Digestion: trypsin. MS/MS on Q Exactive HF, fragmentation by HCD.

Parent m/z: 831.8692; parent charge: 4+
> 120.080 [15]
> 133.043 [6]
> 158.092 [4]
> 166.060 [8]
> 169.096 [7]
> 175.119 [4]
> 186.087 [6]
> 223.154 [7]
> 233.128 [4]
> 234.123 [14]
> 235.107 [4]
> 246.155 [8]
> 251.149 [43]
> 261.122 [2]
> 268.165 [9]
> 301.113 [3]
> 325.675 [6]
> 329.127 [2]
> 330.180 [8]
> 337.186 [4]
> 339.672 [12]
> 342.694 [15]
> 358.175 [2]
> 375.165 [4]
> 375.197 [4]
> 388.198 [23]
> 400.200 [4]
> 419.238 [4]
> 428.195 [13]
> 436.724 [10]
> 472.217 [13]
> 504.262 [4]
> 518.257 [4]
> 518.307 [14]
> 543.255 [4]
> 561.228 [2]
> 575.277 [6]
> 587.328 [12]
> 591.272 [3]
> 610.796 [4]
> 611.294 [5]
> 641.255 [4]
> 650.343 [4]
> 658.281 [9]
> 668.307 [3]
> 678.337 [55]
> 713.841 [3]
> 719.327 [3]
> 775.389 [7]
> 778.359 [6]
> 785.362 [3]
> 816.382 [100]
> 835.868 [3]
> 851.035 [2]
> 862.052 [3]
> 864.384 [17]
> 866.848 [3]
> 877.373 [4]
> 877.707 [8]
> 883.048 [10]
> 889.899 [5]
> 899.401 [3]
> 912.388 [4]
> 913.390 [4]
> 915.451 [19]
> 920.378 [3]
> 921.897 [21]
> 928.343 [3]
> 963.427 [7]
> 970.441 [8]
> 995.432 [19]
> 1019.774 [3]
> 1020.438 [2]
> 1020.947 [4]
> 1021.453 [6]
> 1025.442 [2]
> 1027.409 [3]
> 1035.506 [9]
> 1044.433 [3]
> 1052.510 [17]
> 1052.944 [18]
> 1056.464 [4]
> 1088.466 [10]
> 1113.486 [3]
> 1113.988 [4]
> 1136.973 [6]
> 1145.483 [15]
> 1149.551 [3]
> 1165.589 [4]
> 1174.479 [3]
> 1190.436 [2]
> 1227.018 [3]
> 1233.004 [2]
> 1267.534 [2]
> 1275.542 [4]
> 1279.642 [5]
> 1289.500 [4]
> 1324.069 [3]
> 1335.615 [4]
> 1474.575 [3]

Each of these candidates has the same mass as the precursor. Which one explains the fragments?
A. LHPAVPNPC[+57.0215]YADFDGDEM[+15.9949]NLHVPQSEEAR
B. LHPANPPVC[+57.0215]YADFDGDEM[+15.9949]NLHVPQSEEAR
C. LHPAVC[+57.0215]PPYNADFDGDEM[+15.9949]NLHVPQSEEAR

(C)
A count of matched b and y ions gives 28 for A, 27 for B and 40 for C.

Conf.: very strong, 99%
Explained peaks: 816.382 (y7), 678.337 (b6), 251.149 (b2), 388.198 (b7++), 921.897 (y16++), 915.451 (y8), 995.432 (y17++), 1052.944 (y18++), 1052.510 (y9), 864.384 (y15++), 1145.483 (y20++), 120.080 (imm F), 518.307 (b5), 472.217 (int PPYN), 428.195 (int PAVC[+57.0215]), 339.672 (b6++), 883.048 (y23+++), 1088.466 (y19++), 436.724 (b8++), 268.165 (int PAV), 1035.506 (b9), 658.281 (int PPYNAD), 246.155 (y2), 223.154 (a2), 169.096 (int PA), 775.389 (b7), 963.427 (y17-CH4SO++), 778.359 (y13++), 1021.453 (y18-CH4SO++ isotope), 186.087 (int NA), 575.277 (b10++), 1136.973 (b20++), 133.043 (imm C(cam)), 889.899 (y16-CH4SO++), 611.294 (b11++ isotope), 1279.642 (y11), 375.165 (int PYN), 233.128 (int PY-CO), 650.343 (a6), 1113.988 (y20-CH4SO++ isotope), 913.390 (y16-NH3++), 1165.589 (y10), 543.255 (int PPYNA), 1056.464 (y19-CH4SO++), 610.796 (b11++), 1020.947 (y18-CH4SO++), 175.119 (y1), 158.092 (y1-NH3), 1275.542 (y22++), 419.238 (b4), 1335.615 (b12), 518.257 (b9++), 375.197 (y3), 1149.551 (b10), 1044.433 (y18-NH3++), 591.272 (y5), 301.113 (int NAD), 1227.018 (y21++), 1324.069 (y23++), 668.307 (b12++), 713.841 (y12++), 1113.486 (y20-CH4SO++), 835.868 (y14++), 719.327 (y6), 1025.442 (y27+++), 561.228 (int PYNAD), 261.122 (int PY), 358.175 (y3-NH3)